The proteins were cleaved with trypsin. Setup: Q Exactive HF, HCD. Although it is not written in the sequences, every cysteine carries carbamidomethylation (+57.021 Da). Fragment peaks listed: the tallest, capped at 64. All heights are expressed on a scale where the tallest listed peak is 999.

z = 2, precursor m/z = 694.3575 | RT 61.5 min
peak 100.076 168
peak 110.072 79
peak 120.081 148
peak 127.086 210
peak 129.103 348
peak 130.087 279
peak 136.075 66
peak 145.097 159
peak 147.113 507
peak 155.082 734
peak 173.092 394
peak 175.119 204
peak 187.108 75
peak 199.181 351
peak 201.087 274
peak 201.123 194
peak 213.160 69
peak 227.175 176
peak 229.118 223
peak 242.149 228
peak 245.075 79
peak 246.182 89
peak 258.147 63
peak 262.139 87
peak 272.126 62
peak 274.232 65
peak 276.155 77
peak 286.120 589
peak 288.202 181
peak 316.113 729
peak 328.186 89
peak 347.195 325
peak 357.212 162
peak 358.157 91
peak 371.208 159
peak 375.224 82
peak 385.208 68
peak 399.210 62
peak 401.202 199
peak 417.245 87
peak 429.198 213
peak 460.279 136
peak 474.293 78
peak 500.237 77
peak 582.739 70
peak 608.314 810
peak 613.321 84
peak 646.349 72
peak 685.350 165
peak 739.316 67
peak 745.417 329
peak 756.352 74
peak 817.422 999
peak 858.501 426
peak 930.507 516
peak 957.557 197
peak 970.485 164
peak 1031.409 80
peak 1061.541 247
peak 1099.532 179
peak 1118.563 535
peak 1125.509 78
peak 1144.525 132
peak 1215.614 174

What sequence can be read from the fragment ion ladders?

At charge 2+, a precursor m/z of 694.3575 gives a neutral mass of 1386.700 Da.

y series | from C-terminus | start H2O + H+ (19.018):
y1 147.113: +128.095 = K
y2 276.155: +129.042 = E
y3 347.195: +71.040 = A
y4 460.279: +113.084 = L/I
y5 646.349: +186.070 = W
y7 817.422: +171.073 = perhaps G + N (order unknown)
y8 930.507: +113.085 = L/I
y9 1061.541: +131.034 = M
y10 1118.563: +57.022 = G
y11 1215.614: +97.051 = P
Last y ion to MH+: 172.09 = perhaps A + T (order unknown)

Reading, N- to C-terminus: [172.09 Da]PGML[171.073 Da]WLAEK (unresolved stretches are given as masses). L is written for L/I.

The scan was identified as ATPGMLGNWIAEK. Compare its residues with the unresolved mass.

172.09 = AT (calculated 172.085)
171.073 = GN (calculated 171.064)
Its calculated mass is 1386.697 Da, and the precursor gives 1386.700.

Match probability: 99%
Annotated peaks: 817.422 = y7, 608.314 = y11^2, 155.082 = b2-H2O, 286.120 = int. PGM, 1118.563 = y10, 930.507 = y8, 147.113 = y1, 173.092 = b2, 129.103 = y1-H2O, 347.195 = y3, 130.087 = y1-NH3, 1061.541 = y9, 242.149 = a3, 1215.614 = y11, 685.350 = parent-H2O^2, 145.097 = a2, 371.208 = int. WIA, 460.279 = y4, 276.155 = y2, 646.349 = y5, 258.147 = y2-H2O, 399.210 = int. PGML
Probably mixed in: AEDLVLGDVVEVK (2+, m/z 693.38): 201.087 = b2, 246.182 = y2, 316.113 = b3, 375.224 = y3, 429.198 = b4, 474.293 = y4, 957.557 = y9